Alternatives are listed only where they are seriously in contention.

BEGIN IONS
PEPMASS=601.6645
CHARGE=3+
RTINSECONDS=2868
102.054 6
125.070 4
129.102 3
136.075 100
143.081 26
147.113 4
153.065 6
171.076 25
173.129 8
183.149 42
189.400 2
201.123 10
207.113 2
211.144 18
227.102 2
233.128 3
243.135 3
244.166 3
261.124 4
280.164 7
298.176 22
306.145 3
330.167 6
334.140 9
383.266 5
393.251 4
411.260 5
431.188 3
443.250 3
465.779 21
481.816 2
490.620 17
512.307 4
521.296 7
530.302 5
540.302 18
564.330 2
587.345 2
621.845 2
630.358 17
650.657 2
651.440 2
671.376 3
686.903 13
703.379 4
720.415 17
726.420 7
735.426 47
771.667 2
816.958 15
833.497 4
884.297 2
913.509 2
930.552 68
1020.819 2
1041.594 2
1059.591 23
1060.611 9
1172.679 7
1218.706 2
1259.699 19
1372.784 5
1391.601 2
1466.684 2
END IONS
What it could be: {"[Acetyl]-GAYPLSIEPIGVRFNK": 0.99}
PTMs: acetylation on the N-terminus
Theoretical neutral mass: 1801.9727 Da
Error: -0.6 ppm
Share of listed intensity explained: 91%
Taxon: Homo sapiens
Observed mass: 1801.972 Da
Residues the ladder does not order: G1-A2, G11-V12, R13-N15
Assigned peaks: 136.075 imm. Y, 930.552 y8, 735.426 y13 2+, 183.149 internal PL-CO, 143.081 a2, 171.076 b2, 1059.591 y9, 298.176 internal PLS, 465.779 y8 2+, 1259.699 y11, 211.144 internal PL, 540.302 internal PLSIE, 630.358 y11 2+, 720.415 y6, 490.620 y13 3+, 816.958 y14 2+, 686.903 y12 2+, 201.123 internal LS, 334.140 b3, 173.129 internal LS-CO, 1172.679 y10, 280.164 internal PLS-H2O, 521.296 y9-H2O 2+, 726.420 y13-H2O 2+, 153.065 b2-H2O, 330.167 internal SIE, 102.054 imm. E, 530.302 y9 2+, 1372.784 y12, 411.260 internal PLSI, 261.124 internal YP, 833.497 y7, 147.113 y1, 306.145 a3, 431.188 b4, 443.250 internal LSIE, 233.128 internal YP-CO, 243.135 internal IE, 129.102 y1-H2O, 564.330 y4, 227.102 internal EP, 621.845 y11-NH3 2+

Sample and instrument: Organism of origin: Homo sapiens. The sample was digested using trypsin. Fragmentation | HCD.